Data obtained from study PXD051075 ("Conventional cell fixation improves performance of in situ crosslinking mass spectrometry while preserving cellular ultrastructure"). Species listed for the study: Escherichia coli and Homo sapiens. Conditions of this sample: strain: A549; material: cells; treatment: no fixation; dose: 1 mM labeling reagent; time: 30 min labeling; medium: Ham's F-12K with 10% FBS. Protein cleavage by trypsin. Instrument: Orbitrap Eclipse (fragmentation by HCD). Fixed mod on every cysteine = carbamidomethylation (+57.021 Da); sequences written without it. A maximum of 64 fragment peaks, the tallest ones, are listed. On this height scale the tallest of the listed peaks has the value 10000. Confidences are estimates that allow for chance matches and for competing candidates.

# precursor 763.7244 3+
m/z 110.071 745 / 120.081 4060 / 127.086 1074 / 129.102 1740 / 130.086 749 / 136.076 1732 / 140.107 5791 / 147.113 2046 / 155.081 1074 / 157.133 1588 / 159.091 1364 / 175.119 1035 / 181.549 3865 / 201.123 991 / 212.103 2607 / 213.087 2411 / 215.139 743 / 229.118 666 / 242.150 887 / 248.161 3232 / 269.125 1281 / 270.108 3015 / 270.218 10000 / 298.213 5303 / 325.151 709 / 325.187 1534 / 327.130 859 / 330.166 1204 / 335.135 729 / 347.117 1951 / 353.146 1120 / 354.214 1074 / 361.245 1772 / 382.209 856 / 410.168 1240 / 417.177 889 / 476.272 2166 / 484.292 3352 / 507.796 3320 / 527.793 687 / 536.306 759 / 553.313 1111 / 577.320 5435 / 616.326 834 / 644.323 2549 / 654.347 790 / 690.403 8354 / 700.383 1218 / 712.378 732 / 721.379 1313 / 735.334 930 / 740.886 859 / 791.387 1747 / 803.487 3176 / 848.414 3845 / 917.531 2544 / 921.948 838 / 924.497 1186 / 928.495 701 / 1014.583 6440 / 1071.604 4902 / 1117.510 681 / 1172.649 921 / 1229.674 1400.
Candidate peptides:
#1 K[Propionyl]IWCFGPDGTGPNILTDITK - very likely, 85%
Elemental formula: C104H161N25O31S
Mass error: +0.1 ppm
Matched intensity: 82%
Residues the ladder does not order: K1-I2, P7-D8
Assigned peaks: a2 270.218, y6 690.403, y9 1014.583, y5 577.320, b2 298.213, y10 1071.604, F immonium 120.081, b6 848.414, b3 484.292, y9++ 507.796, y2 248.161, y7 803.487, GPD internal 270.108, PN internal 212.103, b4 644.323, y8 917.531, PD internal 213.087, y4 476.272, y1 147.113, WC internal 347.117, y3 361.245, b5 791.387, y1-H2O 129.102, a1 157.133, PNI internal 325.187, y12 1229.674, W immonium 159.091, y14++ 721.379, GPN internal 269.125, LTD internal 330.166, GP-CO internal 127.086, GP internal 155.081, DI-CO internal 201.123, b13-NH3++ 735.334, y11 1172.649, FGPD internal 417.177, y15-H2O++ 740.886, GPDG internal 327.130, GPNI internal 382.209, a4 616.326, PNILTD internal 654.347, y10++ 536.306, y1-NH3 130.086, LT internal 215.139, y14-H2O++ 712.378, y10-NH3++ 527.793, b9 1117.510, DI internal 229.118